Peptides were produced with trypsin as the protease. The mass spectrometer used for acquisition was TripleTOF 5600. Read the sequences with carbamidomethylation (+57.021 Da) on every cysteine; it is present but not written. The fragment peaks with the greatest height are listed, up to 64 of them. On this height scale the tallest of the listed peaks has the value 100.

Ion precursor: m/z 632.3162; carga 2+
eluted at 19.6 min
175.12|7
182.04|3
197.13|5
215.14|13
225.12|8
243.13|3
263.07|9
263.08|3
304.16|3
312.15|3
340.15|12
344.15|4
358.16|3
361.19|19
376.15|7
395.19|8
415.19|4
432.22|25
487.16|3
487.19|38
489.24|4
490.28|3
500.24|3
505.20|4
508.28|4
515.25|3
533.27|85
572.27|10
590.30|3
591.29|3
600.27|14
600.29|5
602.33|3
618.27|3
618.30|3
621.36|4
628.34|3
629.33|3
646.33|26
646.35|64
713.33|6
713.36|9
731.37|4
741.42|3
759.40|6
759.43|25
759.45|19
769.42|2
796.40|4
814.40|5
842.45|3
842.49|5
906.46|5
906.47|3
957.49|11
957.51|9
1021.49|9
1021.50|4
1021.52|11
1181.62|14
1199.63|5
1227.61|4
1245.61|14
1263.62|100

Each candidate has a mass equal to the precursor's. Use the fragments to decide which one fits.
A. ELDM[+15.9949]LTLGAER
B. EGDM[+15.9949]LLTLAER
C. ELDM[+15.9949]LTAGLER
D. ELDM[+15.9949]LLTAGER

ELDM[+15.9949]LLTAGER, choice D.

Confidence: 99%
Annotation: y1 at 175.12, y2 at 304.16, y3 at 361.19, y4 at 432.22, y5 at 533.27, y6 at 646.35, y7 at 759.43, y8 at 906.47, y9 at 1021.50, b2 at 243.13, b3 at 358.16, b4 at 505.20, b5 at 618.27, b6 at 731.37, y3-NH3 at 344.15, y4-NH3 at 415.19, y5-H2O at 515.25, y6-H2O at 628.34, y6-NH3 at 629.33, y7-H2O at 741.42, y9-CH4SO at 957.49, b2-H2O at 225.12, b3-H2O at 340.15, b4-H2O at 487.19, b5-H2O at 600.27, b6-H2O at 713.36, b7-H2O at 814.40, a2 at 215.14, parent at 1263.62, int DM[+15.9949] at 263.07, int LDM[+15.9949] at 376.15